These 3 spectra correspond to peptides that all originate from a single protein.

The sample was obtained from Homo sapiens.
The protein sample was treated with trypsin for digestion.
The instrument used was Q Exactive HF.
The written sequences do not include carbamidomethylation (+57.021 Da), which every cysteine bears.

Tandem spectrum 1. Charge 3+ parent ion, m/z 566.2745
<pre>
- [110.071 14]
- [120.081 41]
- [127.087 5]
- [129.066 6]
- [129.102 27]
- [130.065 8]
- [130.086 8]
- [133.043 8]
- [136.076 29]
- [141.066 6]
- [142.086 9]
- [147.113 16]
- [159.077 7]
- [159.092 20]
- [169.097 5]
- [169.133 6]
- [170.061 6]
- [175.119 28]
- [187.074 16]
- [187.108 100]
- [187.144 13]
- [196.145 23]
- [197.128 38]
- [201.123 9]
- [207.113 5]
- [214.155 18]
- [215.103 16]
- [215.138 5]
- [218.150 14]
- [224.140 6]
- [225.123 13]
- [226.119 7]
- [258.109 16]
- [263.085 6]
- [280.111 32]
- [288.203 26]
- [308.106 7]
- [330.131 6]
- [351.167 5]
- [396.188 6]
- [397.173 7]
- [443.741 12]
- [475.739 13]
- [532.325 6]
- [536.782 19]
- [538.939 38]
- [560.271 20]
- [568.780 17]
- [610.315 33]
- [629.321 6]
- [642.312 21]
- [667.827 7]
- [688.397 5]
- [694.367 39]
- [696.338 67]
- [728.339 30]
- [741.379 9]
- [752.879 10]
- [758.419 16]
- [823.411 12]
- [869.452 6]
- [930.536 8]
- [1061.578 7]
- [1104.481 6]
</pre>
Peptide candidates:
1) QLGDFWTRM(ox)EELR	99%
Ion assignments:
ion	m/z
y11-CH4SO++	696.338
F immonium	120.081
y9-CH4SO++	610.315
y11++	728.339
y1	175.119
y2	288.203
y9++	642.312
prec-H2O+++	560.271
W immonium	159.092
y8-CH4SO++	536.782
a2	214.155
y8++	568.780
y7++	475.739
b2-NH3	225.123
y7-CH4SO++	443.741
b4-NH3	397.173
y5-CH4SO	629.321
b4-H2O	396.188
b2-H2O	224.140

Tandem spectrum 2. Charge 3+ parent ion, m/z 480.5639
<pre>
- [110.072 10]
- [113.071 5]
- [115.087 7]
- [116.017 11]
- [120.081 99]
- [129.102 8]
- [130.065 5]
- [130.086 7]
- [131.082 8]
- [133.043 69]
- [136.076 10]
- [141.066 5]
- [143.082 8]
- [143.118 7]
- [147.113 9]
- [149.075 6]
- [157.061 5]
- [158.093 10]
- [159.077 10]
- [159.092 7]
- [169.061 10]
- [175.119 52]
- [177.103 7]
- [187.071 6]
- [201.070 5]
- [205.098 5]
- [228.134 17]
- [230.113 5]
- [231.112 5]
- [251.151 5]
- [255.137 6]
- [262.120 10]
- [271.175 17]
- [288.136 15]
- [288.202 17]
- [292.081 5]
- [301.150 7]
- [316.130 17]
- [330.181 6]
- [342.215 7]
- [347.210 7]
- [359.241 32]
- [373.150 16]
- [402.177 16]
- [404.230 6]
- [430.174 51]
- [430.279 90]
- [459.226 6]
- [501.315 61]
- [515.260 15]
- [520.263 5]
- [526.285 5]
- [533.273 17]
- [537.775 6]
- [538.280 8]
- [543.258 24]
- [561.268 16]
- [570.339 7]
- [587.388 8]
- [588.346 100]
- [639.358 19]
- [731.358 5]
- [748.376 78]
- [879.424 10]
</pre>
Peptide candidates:
1) EGFGGLMCSAAAIR	99%
Ion assignments:
ion	m/z
y6	588.346
F immonium	120.081
y4	430.279
y7	748.376
C(cam) immonium	133.043
y5	501.315
y1	175.119
b5-H2O	430.174
y3	359.241
b6-H2O	543.258
internal GGL	228.134
y2-NH3	271.175
y2	288.202
a6	533.273
b3-H2O	316.130
b6	561.268
b4-H2O	373.150
y1-NH3	158.093
internal GFG	262.120
y8	879.424
a2	159.077
b2-H2O	169.061
internal AA	143.082
y3-NH3	342.215
internal GF-CO	177.103
internal AA-CO	115.087
internal SAAA	301.150
y6-H2O	570.339
b2	187.071
internal GF	205.098
y7-NH3	731.358
internal MC	292.081
internal SAA	230.113

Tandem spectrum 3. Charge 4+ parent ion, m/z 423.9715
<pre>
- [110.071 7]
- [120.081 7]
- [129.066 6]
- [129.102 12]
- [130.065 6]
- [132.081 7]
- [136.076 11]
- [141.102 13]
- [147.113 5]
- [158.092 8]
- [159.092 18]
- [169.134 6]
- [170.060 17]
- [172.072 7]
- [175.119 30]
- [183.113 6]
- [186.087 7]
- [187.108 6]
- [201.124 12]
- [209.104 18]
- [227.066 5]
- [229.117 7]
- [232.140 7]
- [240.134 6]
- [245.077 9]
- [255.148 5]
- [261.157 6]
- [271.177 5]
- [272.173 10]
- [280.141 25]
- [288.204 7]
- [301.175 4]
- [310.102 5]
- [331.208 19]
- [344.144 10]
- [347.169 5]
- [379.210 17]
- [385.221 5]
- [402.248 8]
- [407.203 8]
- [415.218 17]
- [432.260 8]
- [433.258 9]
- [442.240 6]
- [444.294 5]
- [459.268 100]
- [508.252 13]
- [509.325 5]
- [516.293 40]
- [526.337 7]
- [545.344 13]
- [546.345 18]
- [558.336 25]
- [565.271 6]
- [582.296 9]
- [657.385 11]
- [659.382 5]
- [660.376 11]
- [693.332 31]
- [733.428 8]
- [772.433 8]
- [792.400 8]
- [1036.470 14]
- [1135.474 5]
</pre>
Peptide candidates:
1) AHAVEGQVEDVVGNLR	99%
Ion assignments:
ion	m/z
y4	459.268
b7	693.332
y1	175.119
y5	558.336
b3	280.141
b2	209.104
b4	379.210
b10	1036.470
b5	508.252
internal VE-CO	201.124
internal VED	344.144
internal ED	245.077
y1-NH3	158.092
y7	772.433
b8	792.400
y3	402.248
H immonium	110.071
internal GN	172.072
y2	288.204
internal VE	229.117
internal GQ	186.087
y4-NH3	442.240
b6	565.271
b7++	347.169
internal ED-H2O	227.066
y2-NH3	271.177
y3-NH3	385.221

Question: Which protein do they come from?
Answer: Laminin subunit beta-3 (LAMB3, Q13751).

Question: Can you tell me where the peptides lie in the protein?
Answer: EGFGGLMCSAAAIR (504-517), AHAVEGQVEDVVGNLR (973-988), QLGDFWTRMEELR (1035-1047).

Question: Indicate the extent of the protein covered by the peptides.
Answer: They account for 43 of the protein's 1172 residues (4%).